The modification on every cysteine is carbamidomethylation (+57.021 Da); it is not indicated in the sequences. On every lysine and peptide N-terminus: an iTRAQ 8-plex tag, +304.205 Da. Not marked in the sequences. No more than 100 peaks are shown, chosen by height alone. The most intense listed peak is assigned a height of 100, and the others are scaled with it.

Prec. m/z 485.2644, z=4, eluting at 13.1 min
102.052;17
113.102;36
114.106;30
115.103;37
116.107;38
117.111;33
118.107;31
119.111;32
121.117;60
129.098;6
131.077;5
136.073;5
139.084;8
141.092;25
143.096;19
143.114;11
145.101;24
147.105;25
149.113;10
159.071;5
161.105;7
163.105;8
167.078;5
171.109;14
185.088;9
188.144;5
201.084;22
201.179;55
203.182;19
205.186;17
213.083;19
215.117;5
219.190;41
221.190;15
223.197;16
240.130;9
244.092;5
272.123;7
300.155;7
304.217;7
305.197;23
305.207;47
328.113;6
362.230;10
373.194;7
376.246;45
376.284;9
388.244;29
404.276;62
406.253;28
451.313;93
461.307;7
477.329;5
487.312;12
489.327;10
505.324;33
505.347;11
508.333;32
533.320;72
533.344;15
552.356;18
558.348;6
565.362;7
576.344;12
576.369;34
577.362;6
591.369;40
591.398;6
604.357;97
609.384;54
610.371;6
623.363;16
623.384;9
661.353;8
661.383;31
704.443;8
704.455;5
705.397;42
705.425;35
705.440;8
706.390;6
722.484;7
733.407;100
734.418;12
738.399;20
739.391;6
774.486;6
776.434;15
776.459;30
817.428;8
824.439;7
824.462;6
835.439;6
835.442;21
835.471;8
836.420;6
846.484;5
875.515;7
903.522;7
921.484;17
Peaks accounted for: 451.313 (y1 +K) | 508.333 (y2 +G) | 406.253 (b1 +T) | 505.324 (b2 +V) | 576.369 (b3 +A) | 705.397 (b4 +E) | 776.434 (b5 +A) | 875.515 (b6 +V) | 817.428 (y5-NH3) | 487.312 (b2-H2O) | 558.348 (b3-H2O) | 477.329 (a2) | 305.207 (tag ion) | 113.102 (tag reporter) | 114.106 (tag reporter) | 115.103 (tag reporter) | 116.107 (tag reporter) | 117.111 (tag reporter) | 118.107 (tag reporter) | 119.111 (tag reporter) | 121.117 (tag reporter)
Candidate: TVAEAVASAPDNGK [90%]
Modified residues: only the fixed ones
Molecular formula: C69[13C]14H140N22[15N]2O28
Precursor mass error: -20.3 ppm
Backbone bonds with an ion: 8 of 13
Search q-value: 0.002
Protein match: Pectinesterase (Ahy_A05g025042, A0A445D7V0)
Location: 253-266
Precursor neutral mass: 1937.028 Da
Order not shown by the fragments: A7-N12

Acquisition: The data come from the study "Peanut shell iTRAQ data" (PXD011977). This one is from Arachis hypogaea. Sample conditions: run type: fraction series; material: shell; extract: high-pH reversed-phase peptide fraction; itraq channels: mixed treatment conditions. Peptides were generated by digestion with trypsin. MS instrument: TripleTOF 5600.